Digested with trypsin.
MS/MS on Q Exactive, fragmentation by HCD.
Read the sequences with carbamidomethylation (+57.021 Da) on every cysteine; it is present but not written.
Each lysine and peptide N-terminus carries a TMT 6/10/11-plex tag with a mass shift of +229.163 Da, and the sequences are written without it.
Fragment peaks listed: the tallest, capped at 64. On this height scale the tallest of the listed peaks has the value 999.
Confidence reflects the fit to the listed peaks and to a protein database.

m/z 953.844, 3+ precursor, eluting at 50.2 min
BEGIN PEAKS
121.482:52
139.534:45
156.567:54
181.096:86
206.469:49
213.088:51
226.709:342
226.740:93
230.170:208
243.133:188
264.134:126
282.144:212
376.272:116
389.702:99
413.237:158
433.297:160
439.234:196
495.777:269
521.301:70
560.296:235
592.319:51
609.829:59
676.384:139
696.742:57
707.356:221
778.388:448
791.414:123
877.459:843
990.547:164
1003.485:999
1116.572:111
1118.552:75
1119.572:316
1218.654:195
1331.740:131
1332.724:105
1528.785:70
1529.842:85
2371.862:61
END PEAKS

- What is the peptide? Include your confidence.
  1) QYADAVIEVLPTTLIPDDNEGK (confidence 0.99)

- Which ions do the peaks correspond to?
  213.088 → internal PD
230.170 → tag ion
243.133 → internal IE
376.272 → y1
413.237 → internal AVIE
433.297 → y2
521.301 → b2
592.319 → b3
676.384 → y4
707.356 → b4
778.388 → b5
791.414 → y5
877.459 → b6
990.547 → b7
1003.485 → y7
1116.572 → y8
1119.572 → b8
1218.654 → b9
1331.740 → b10
1332.724 → b10 isotope
1528.785 → y12
1529.842 → b12

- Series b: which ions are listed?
  b2, b3, b4, b5, b6, b7, b8, b9, b10 and b12.

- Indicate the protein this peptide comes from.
  Phosphoribulokinase, chloroplastic (At1g32060, P25697), residues 236 to 257.

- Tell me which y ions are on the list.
  y1, y2, y4, y5, y7, y8 and y12.